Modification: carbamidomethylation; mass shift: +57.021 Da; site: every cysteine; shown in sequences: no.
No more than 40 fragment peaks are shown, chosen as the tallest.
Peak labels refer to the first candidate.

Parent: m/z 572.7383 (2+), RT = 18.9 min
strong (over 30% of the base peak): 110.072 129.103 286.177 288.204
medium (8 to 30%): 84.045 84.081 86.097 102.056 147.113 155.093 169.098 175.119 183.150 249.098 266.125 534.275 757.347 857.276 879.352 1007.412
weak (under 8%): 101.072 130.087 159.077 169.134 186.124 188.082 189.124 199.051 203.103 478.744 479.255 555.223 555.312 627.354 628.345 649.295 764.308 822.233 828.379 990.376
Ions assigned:
immonium Q-NH3	84.045
immonium L/I	86.097
immonium Q	101.072
immonium H	110.072
y1+	175.119
b2-NH3+	249.098
b2+	266.125
y2+	288.204
y4+	534.275
y5+	649.295
b7+	857.276
y7+	879.352
y8+	1007.412
Possible peptides:
1) HQDDDMDIR	99%
Modifications: none
Elemental formula: C44H69N15O19S
Error: +0.5 ppm
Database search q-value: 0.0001
Protein: 1-phosphatidylinositol 3-phosphate 5-kinase (Pikfyve, Q9Z1T6)
Protein positions: 654-662
Organism: Mus musculus
Neutral mass: 1143.462 Da

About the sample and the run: The sample is from Mus musculus. Proximity labelling study identifying proteins near mitofusin 2: biotinylated proteins from mouse B16F10 melanoma cells stably expressing TurboID-MFN2 were enriched on streptavidin beads and analysed by proteomics. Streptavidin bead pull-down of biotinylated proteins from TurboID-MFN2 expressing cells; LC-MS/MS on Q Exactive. The sample: strain: B16F10; material: cells; genotype: stable expression of TurboID-MFN2; extract: streptavidin pull-down of biotinylated proteins. The digest was prepared with trypsin. Fragmentation was carried out by HCD, with Q Exactive as the instrument.